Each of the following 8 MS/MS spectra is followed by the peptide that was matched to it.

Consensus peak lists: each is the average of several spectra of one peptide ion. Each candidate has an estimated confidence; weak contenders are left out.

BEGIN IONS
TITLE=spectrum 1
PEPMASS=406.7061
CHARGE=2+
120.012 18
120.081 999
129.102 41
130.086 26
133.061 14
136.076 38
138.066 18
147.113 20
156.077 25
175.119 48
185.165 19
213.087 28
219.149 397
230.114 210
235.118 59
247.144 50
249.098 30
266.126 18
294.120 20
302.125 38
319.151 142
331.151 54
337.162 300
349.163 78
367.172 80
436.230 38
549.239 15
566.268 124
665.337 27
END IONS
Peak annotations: 120.081 immonium F, 219.149 a2, 337.162 int(AQH), 230.114 y2, 566.268 y5, 367.172 y3, 349.163 y3-H2O, 235.118 int(HP), 247.144 b2, 436.230 int(VAQH), 213.087 y2-NH3, 665.337 y6, 266.126 int(QH), 549.239 y5-NH3, 133.061 y1
Best candidate: FVAQHPN
Probability correct: 99%

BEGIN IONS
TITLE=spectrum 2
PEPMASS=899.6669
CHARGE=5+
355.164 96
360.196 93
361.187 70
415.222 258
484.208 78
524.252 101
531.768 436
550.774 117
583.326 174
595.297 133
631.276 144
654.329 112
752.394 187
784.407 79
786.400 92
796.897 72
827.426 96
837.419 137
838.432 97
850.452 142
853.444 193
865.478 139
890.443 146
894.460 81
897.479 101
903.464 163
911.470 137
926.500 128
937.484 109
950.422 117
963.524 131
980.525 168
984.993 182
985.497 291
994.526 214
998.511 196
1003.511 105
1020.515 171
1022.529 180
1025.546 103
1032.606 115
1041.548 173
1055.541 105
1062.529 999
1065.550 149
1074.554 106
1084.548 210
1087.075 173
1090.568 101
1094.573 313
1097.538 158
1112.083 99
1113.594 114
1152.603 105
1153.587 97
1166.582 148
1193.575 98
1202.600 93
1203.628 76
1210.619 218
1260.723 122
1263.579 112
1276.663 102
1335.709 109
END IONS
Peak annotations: 1062.529 y9, 531.768 y9++, 415.222 int(EALT), 1210.619 b12, 1087.075 y19++, 1097.538 b11, 631.276 b6, 837.419 y7, 595.297 y5, 654.329 int(PGWIEA), 1152.603 y20++, 1276.663 y11, 524.252 y4, 838.432 y7 iso1, 355.164 b4, 484.208 b5, 361.187 y3
Best candidate: GEPAEFPVNGVIPGWIEALTLMPVGSKWELTIPQELAYGER
Probability correct: 90%

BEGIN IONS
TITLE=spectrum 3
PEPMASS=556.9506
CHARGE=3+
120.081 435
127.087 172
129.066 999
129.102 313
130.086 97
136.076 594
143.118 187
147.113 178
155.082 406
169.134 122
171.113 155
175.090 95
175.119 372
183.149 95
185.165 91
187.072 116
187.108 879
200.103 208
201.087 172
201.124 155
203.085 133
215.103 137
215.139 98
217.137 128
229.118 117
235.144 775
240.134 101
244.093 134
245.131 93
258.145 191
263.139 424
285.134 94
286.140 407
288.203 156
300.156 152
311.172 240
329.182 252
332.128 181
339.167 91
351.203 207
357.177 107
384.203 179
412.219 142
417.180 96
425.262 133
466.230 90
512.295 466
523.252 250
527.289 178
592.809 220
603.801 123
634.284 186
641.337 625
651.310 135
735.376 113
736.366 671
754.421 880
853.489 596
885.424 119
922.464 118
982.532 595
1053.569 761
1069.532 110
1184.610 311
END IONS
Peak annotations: 129.066 b2, 754.421 y6, 1053.569 y9, 641.337 y5, 853.489 y7, 982.532 y8, 512.295 y4, 286.140 int(N(deam)GL), 175.119 y1, 1184.610 y10, 592.809 y10++, 200.103 b3, 332.128 int(MAE), 527.289 y9++, 288.203 y2, 300.156 int(AEV), 244.093 int(AN(deam)G), 425.262 y3, 735.376 y13++, 357.177 int(AN(deam)GL), 417.180 int(N(deam)GLM)
Best candidate: GAAN(deam)GLMAEVLESHIR
Probability correct: 99%

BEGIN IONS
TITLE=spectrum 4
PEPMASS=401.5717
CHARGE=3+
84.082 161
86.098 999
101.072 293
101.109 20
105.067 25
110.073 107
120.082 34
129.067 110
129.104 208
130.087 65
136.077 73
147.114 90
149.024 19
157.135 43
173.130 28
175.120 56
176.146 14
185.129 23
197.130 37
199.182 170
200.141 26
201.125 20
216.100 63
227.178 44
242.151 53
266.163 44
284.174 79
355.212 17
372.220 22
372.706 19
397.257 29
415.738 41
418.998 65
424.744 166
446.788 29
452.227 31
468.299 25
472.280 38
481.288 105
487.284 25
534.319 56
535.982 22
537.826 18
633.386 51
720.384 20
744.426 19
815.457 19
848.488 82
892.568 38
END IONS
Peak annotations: 86.098 immonium L/I, 101.072 a2, 129.104 y1-H2O, 199.182 int(LL-CO), 424.744 y7++, 84.082 immonium K-NH3, 129.067 b2, 110.073 immonium H, 481.288 y8++, 147.114 y1, 848.488 y7, 284.174 y2, 130.087 y1-NH3, 216.100 int(SQ), 534.319 y4, 242.151 b3, 633.386 y5, 227.178 int(LL), 266.163 y2-H2O, 157.135 int(AL-CO), 415.738 y7-H2O++, 472.280 y8-H2O++, 452.227 int(SQVH), 397.257 y3, 173.130 int(LS-CO), 487.284 int(VHIH), 185.129 int(AL), 201.125 int(LS), 101.109 immonium K, 744.426 y6-NH3, 537.826 y9++
Best candidate: GALLSQVHIHK
Probability correct: 99%

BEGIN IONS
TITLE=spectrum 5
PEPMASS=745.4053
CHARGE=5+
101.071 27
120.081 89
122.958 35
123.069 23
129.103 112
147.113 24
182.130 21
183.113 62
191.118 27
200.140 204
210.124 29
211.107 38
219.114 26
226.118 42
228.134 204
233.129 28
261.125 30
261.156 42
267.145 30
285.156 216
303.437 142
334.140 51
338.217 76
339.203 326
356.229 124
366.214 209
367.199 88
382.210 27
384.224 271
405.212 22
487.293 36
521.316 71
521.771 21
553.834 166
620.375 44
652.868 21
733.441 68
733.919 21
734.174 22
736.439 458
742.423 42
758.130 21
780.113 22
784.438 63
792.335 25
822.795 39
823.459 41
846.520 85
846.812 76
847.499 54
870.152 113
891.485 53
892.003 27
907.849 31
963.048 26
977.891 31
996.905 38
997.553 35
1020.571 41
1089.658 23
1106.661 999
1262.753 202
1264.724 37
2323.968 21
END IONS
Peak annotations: 870.152 y26+++, 129.103 y1-H2O, 120.081 immonium F, 334.140 b3, 1020.571 y31+++, 822.795 y24+++, 996.905 y30+++, 907.849 y27+++, 977.891 y29+++, 191.118 a2, 219.114 b2, 963.048 y19++, 792.335 b8, 147.113 y1
Best candidate: FADVAC(cam)AGPLLAAELDALGKALKEPARPM(ox)VAIVGGSK
Probability correct: 90%

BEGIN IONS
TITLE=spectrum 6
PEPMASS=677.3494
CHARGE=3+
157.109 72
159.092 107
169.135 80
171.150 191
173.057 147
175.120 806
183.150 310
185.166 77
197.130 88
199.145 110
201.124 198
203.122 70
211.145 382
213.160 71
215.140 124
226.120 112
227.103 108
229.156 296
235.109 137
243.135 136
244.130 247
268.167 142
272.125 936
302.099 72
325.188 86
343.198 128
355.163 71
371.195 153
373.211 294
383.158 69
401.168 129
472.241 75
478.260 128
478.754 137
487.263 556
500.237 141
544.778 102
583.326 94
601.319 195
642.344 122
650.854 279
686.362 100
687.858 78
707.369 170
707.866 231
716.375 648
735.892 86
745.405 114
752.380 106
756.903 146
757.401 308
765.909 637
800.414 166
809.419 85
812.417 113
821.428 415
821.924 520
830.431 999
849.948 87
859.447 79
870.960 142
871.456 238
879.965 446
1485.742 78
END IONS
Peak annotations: 830.431 y13++, 272.125 b3, 175.120 y1, 716.375 y11++, 765.909 y12++, 487.263 y7++, 821.924 y13-NH3++, 879.965 y14++, 821.428 y13-H2O++, 757.401 y12-NH3++, 373.211 y5++, 650.854 y10++, 244.130 a3, 871.456 y14-NH3++, 707.866 y11-NH3++, 601.319 y9++, 171.150 int(VV-CO), 707.369 y11-H2O++, 371.195 b4, 173.057 b2, 756.903 y12-H2O++, 870.960 y14-H2O++, 500.237 b5, 478.754 y7-NH3++, 478.260 y7-H2O++, 343.198 a4, 642.344 y10-NH3++, 745.405 y5, 199.145 int(VV), 544.778 y8++, 185.166 int(VL-CO), 472.241 a5, 157.109 y1-H2O, 213.160 int(VL)
Best candidate: GDVVEVMVLDIDEERRR
Probability correct: 99%

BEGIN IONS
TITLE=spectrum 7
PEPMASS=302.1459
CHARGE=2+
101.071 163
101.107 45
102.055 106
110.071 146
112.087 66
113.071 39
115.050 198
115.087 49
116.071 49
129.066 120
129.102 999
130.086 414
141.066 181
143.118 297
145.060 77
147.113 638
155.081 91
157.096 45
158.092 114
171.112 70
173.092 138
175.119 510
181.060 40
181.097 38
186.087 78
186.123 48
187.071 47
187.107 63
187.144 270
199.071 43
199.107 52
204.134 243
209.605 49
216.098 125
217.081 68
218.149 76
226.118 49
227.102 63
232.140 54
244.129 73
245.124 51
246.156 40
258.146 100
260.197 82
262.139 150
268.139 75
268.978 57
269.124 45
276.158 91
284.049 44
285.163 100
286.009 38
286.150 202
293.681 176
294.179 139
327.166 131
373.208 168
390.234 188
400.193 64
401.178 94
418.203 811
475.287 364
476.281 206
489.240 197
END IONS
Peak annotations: 418.203 y4, 175.119 y1, 286.150 y3-NH3, 115.050 b2, 489.240 y5, 158.092 a3, 285.163 y3-H2O, 401.178 y4-NH3, 186.087 b3, 112.087 immonium R-NH3, 400.193 y4-H2O, 245.124 y5++, 209.605 y4++, 246.156 y2
Best candidate: GGAN(deam)GAR
Probability correct: 98%

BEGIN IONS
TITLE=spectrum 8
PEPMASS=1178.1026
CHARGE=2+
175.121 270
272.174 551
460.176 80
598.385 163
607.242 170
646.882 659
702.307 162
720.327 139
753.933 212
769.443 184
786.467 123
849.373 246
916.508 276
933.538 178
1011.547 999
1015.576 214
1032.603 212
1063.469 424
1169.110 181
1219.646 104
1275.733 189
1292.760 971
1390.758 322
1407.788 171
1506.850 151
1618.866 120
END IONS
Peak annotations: 1011.547 y18++, 1292.760 y11, 646.882 y11++, 272.174 y2, 1063.469 b10, 1390.758 y12-NH3, 916.508 y8-NH3, 175.121 y1, 849.373 b8, 1015.576 y9-NH3, 1032.603 y9, 753.933 y13++, 1275.733 y11-NH3, 769.443 y7-NH3, 1169.110 parent-H2O++, 933.538 y8, 1407.788 y12, 607.242 b6, 598.385 y5, 1506.850 y13, 720.327 b7, 786.467 y7, 1618.866 y14-NH3
Best candidate: FADGSELEVDFIVFSTGIRPR
Probability correct: 99%

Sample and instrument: Sample origin: Escherichia coli. Ion dissociation was performed by HCD.